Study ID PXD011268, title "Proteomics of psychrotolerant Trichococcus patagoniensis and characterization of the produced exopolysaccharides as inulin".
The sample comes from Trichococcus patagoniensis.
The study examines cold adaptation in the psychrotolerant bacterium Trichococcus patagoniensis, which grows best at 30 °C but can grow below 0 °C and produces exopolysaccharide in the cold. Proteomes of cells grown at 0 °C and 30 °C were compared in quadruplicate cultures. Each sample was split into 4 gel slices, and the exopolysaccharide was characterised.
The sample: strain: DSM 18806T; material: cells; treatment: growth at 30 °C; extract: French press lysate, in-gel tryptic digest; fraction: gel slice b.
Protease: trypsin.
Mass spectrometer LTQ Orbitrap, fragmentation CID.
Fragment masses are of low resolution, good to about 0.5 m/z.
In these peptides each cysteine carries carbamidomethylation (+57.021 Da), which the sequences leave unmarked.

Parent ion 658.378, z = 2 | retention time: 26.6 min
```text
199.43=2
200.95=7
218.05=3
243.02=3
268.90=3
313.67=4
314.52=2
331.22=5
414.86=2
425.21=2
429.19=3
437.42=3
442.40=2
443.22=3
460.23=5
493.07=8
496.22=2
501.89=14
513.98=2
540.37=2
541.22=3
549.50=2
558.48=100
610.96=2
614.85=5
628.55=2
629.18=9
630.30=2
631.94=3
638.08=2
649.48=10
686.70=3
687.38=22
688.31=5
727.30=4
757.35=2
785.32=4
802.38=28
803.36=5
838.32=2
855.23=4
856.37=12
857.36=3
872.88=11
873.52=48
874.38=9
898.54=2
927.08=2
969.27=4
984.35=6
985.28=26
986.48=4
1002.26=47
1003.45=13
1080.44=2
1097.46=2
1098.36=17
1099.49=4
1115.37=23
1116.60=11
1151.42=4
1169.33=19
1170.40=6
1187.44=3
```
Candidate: SLLEADKVELAK
Assignment confidence: 0.99
Lower-ranked matches: nothing close
Theoretical neutral mass: 1314.7395 Da | Backbone bonds with an ion: 11 of 11 | Protein's organism: Trichococcus patagoniensis | Observed mass: 1314.741 Da | Residues whose order the peaks leave open: none
Assigned peaks: y2 218.05 | y3 331.22 | y4 460.23 | y6 687.38 | y7 802.38 | y8 873.52 | y9 1002.26 | y9++ 501.89 | y10 1115.37 | y10++ 558.48 | y11++ 614.85 | b5 513.98 | b6 629.18 | b7 757.35 | b8 856.37 | b9 985.28 | b10 1098.36 | b11 1169.33 | y5-H2O 541.22 | y7-NH3 785.32 | y8-H2O 855.23 | y9-H2O 984.35 | y10-H2O 1097.46 | b4-H2O 425.21 | b5-H2O 496.22 | b8-H2O 838.32 | b10-H2O 1080.44 | b11-H2O 1151.42 | parent-H2O++ 649.48 | b6 isotope 630.30 | y6 isotope 688.31 | y7 isotope 803.36 | b8 isotope 857.36 | y8 isotope 874.38 | b9 isotope 986.48 | y9 isotope 1003.45 | b10 isotope 1099.49 | b11 isotope 1170.40